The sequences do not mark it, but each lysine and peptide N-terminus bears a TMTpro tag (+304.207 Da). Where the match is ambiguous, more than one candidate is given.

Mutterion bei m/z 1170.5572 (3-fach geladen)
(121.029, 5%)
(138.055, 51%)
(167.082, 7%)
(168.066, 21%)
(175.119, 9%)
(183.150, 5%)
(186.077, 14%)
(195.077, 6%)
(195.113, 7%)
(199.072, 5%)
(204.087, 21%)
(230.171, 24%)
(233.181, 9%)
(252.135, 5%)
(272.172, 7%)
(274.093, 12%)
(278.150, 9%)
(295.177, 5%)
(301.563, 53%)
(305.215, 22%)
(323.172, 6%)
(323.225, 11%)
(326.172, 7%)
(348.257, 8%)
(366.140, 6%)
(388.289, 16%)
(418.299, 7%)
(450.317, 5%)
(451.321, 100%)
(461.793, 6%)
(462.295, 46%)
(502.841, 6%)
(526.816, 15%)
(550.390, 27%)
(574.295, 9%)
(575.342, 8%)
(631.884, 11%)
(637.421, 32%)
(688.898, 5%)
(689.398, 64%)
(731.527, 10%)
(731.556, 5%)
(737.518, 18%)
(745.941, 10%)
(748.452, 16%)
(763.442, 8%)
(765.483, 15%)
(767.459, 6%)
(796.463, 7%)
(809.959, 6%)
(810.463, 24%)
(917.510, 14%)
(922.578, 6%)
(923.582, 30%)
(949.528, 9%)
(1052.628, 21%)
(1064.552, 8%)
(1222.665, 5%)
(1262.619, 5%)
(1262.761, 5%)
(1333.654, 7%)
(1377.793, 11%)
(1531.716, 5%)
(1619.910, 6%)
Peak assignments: 451.321 is y1+ +K | 550.390 is y2+ +V | 637.421 is y3+ +S | 765.483 is y4+ +Q | 737.518 is b1+ +K | 923.582 is b3+ +AD | 462.295 is b3++ | 1052.628 is b4+ +E | 526.816 is b4++ | 575.342 is b5++ +P | 1262.761 is b6+ +L | 631.884 is b6++ | 1377.793 is b7+ +D | 689.398 is b7++ | 745.941 is b8++ +L | 1619.910 is b9+ +E | 810.463 is b9++ | 917.510 is b11++ +VD | 748.452 is y4-NH3+ | 949.528 is y6-H3PO4+ | 1064.552 is y7-H3PO4+ | 326.172 is internal-PLD | 305.215 is cleaved tag
Ranking:
* KADEPLDLEVDM(ox)AS(ph)EDS(ph)DQSVK (prob. 99%)
Formula: C123[13C]21H238N28[15N]6O59P2S; Calculated mass: 3508.6391 Da; Error: +3.0 ppm; Matched intensity: 55%; Bonds covered: 13 of 21; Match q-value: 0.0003; Observed mass: 3508.650 Da; Order taken from the database: A2-D3, V10-D11, M12-D18

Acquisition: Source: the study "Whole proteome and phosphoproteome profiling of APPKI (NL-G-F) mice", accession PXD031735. The sample is from Mus musculus. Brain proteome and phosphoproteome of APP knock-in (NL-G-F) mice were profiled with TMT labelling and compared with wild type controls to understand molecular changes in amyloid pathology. Experimental condition: material: brain. Protease: trypsin. Note that the data were acquired on Q Exactive HF with HCD fragmentation.